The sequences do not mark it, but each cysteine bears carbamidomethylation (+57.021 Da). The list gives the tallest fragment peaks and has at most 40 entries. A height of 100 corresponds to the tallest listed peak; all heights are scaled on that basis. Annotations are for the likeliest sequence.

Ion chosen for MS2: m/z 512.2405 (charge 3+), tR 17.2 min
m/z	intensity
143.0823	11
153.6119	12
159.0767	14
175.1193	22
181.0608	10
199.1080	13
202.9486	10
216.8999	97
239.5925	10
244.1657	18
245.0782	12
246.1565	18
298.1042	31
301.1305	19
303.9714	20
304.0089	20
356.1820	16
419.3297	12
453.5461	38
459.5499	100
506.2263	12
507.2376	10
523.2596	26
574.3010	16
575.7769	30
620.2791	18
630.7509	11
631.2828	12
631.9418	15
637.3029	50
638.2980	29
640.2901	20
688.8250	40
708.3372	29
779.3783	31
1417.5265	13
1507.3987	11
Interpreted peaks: {"244.1657": "y2", "574.3010": "y5", "356.1820": "y6 2+", "575.7769": "y10 2+", "640.2901": "y11 2+", "688.8250": "y12 2+", "459.5499": "y12 3+", "159.0767": "b2", "631.2828": "y11-H2O 2+"}
Top hit: SAPETNSHHGLCPK
Conf.: 0.90
Mods: only the fixed ones
Molecular formula: C63H99N21O22S
Calculated mass: 1533.6994 Da
Mass error: +0.2 ppm
Matched intensity: 31%
Source protein: Phosphoprotein membrane anchor with glycosphingolipid microdomains 1 (PAG1, F1MQC1)
Residues: 402-415
Precursor neutral mass: 1533.700 Da
Residues whose order the peaks leave open: S1-A2, T5-H8, G10-C12, P13-K14

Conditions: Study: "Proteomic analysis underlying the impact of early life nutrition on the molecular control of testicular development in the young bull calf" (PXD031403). Species of origin: Bos taurus. Sample conditions: material: testes parenchyma. Protease: trypsin. The mass spectrometer used was Q Exactive, with HCD as the fragmentation method.